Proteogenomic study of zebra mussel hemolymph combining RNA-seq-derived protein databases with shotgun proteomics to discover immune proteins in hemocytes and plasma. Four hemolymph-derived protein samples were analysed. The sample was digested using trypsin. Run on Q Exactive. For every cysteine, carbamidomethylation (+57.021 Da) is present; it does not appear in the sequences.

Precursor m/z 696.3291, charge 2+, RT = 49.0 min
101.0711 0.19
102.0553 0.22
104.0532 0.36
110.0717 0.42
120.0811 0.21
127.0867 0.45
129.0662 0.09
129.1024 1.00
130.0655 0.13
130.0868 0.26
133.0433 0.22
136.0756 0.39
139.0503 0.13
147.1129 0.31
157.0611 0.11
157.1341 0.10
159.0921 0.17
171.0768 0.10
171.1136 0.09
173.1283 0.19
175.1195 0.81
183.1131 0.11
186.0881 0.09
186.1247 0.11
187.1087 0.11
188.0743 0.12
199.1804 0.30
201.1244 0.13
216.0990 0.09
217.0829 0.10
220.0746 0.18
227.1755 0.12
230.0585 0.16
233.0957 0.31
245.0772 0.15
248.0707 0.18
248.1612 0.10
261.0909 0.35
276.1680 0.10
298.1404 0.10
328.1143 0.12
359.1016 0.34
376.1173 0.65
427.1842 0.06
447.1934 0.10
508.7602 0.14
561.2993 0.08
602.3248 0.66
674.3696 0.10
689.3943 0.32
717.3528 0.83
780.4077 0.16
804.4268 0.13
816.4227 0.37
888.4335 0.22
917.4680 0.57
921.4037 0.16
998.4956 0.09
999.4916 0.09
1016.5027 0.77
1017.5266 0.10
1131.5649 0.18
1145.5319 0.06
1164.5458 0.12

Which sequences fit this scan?
MEDVTVDGALADR (0.99)

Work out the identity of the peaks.
- 102.0553: imm E
- 104.0532: imm M
- 175.1195: y1
- 233.0957: a2
- 261.0909: b2
- 376.1173: b3
- 602.3248: y6
- 717.3528: y7
- 816.4227: y8
- 917.4680: y9
- 1131.5649: y11

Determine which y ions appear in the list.
y1, y6, y7, y8, y9 and y11.